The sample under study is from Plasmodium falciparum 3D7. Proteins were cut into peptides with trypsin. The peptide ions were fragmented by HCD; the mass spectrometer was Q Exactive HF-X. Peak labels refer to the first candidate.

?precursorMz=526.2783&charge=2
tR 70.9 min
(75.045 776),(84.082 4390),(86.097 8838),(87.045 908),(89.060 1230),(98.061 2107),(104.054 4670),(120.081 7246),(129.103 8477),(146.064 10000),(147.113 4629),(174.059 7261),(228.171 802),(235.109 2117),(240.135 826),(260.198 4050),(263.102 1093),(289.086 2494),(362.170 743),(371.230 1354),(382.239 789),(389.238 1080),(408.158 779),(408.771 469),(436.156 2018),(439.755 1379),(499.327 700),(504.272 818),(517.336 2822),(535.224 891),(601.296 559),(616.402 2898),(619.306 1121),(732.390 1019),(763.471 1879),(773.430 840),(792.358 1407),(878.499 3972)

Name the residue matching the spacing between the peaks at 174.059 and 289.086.
The step is 115.027; aspartate (D) has residue mass 115.027 and matches it.

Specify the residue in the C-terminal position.
That is lysine (K).

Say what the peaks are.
{"imm. K-NH3": 84.082, "imm. L/I": 86.097, "imm. M": 104.054, "imm. F": 120.081, "y1-H2O": 129.103, "a1": 146.064, "y1": 147.113, "b1": 174.059, "internal-VK": 228.171, "internal-DF-CO": 235.109, "y2": 260.198, "internal-DF": 263.102, "b2": 289.086, "internal-DFV": 362.170, "y3-H2O": 371.230, "y6 2+": 382.239, "y3": 389.238, "a3": 408.158, "b3": 436.156, "y7 2+": 439.755, "y4-H2O": 499.327, "y4": 517.336, "b4": 535.224, "y5": 616.402, "y6": 763.471, "b6": 792.358, "y7": 878.499}

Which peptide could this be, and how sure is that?
[Acetyl]-MDFVKELK
Probability correct: 0.99

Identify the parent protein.
Ornithine aminotransferase (OAT, Q6LFH8), residues 1 to 8.